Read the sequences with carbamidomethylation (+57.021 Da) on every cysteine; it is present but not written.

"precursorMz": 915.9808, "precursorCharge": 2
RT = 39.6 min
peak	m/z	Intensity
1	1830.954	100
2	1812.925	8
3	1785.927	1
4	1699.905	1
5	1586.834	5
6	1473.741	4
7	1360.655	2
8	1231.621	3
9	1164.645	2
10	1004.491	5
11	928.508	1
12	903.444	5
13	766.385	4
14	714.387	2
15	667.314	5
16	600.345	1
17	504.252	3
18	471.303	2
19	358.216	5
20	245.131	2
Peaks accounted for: 245.13 b2, 358.22 b3, 471.30 b4, 504.25 y5, 600.35 b5, 667.31 y6, 714.39 b6, 766.39 y7, 903.44 y8, 928.51 b8, 1004.49 y9, 1164.65 b10, 1231.62 y11, 1360.66 y12, 1473.74 y13, 1586.83 y14, 1699.91 y15, 1830.95 p
Proposed sequence: MLIIENLTHVYGNGTR - 0.99
PTMs: none
Elemental formula: C80H131N23O24S
Calculated mass: 1829.9458 Da
Mass error: +0.7 ppm
Explained intensity: 94%
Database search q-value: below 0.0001
From protein: ABC transporter ATP-binding protein (CCNA_03681, A0A0H3CDR3)
Protein's organism: Caulobacter vibrioides
Order not shown by the fragments: G12-R16

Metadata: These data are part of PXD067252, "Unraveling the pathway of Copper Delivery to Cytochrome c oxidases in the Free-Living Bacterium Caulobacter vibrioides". Sample from Caulobacter vibrioides NA1000. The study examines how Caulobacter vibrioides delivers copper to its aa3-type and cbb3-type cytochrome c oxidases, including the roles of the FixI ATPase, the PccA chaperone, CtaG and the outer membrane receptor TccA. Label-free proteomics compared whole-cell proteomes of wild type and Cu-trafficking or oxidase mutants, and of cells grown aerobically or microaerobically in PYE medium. Experimental condition: strain: NA1000; material: whole cells. Protease used: trypsin. The mass spectrometer used for acquisition was timsTOF Pro.